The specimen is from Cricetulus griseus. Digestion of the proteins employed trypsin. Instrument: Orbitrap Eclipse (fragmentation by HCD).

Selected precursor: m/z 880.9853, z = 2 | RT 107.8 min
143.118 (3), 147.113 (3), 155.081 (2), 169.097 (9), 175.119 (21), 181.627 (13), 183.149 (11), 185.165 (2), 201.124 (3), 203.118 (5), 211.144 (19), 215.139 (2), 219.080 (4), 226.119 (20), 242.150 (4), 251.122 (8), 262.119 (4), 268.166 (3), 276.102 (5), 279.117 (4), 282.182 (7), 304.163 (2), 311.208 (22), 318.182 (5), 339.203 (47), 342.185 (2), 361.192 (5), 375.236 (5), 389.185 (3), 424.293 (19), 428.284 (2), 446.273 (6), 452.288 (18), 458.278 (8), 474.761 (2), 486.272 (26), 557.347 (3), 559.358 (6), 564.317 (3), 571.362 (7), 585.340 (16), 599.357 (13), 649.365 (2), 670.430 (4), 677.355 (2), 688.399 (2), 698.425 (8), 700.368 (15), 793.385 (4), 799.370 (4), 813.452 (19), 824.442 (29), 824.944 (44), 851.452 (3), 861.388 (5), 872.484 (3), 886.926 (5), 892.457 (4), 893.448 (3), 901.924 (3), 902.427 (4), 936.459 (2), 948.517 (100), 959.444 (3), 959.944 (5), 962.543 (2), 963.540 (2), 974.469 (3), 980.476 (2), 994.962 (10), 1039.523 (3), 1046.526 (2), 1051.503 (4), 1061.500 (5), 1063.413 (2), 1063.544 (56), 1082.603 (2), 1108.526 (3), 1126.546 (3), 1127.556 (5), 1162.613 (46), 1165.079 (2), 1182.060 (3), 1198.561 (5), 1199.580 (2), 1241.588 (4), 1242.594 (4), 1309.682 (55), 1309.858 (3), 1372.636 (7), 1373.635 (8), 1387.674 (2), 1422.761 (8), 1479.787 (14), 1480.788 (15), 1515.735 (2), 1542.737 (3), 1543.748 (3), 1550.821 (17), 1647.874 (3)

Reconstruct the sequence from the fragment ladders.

At charge 2+, a precursor m/z of 880.9853 gives a neutral mass of 1759.956 Da.

y series read C-terminus first; origin at water plus a proton (19.018):
y1 175.119: +156.101 = R
y3 375.236: +200.117 = possibly L/I + S, or T + V
y4 446.273: +71.037 = A
y5 559.358: +113.085 = L/I
y6 688.399: +129.041 = E
y8 948.517: +260.118 = possibly L/I + M(+15.99), or P + Y
y9 1063.544: +115.027 = D
y10 1162.613: +99.069 = V
y11 1309.682: +147.069 = F
y12 1422.761: +113.079 = L/I
y13 1479.787: +57.026 = G
y14 1550.821: +71.034 = A
y15 1647.874: +97.053 = P
Spacing between the final y ion and MH+: 113.09 = L/I

b ions: N-terminus first, starting mass one proton (1.007):
b2 211.144: +210.137 = possibly L/I + P
b3 282.182: +71.038 = A
b4 339.203: +57.021 = G
b5 452.288: +113.085 = L/I
b6 599.357: +147.069 = F
b7 698.425: +99.068 = V
b8 813.452: +115.027 = D

That gives LPAGLFVD<gap 260.118>ELA<gap 200.117>R; these steps do not settle the rest. Each L may be isoleucine.

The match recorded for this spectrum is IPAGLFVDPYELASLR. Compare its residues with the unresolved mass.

The gap of 260.118 is PY, calculated 260.116.
The gap of 200.117 is SL, calculated 200.116.
Whole peptide: calculated 1759.951 Da, measured 1759.956.

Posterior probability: 0.99
Ions assigned:
* 175.12 = y1
* 375.24 = y3
* 446.27 = y4
* 559.36 = y5
* 688.40 = y6
* 948.52 = y8
* 474.76 = y8 2+
* 1063.54 = y9
* 1162.61 = y10
* 1309.68 = y11
* 1422.76 = y12
* 1479.79 = y13
* 1550.82 = y14
* 1647.87 = y15
* 824.44 = y15 2+
* 211.14 = b2
* 282.18 = b3
* 339.20 = b4
* 452.29 = b5
* 599.36 = b6
* 698.43 = b7
* 813.45 = b8
* 1046.53 = y9-NH3
* 183.15 = a2
* 311.21 = a4
* 424.29 = a5
* 571.36 = a6
* 670.43 = a7
* 169.10 = int(PA)
* 201.12 = int(SL)
* 226.12 = int(PAG)
* 242.15 = int(AGL)
* 318.18 = int(GLF)
* 486.27 = int(PAGLF)
* 585.34 = int(PAGLFV)
* 824.94 = y15 2+ M+1
* 1480.79 = y13 M+1
Further peaks fit a co-eluting peptide: FMFNIADGGFTELHSLWQNEER, 3+, precursor 881.08. Ions: b2 279.12, y2 304.16, y6 861.39, y7 974.47, y8 1061.50, y9 1198.56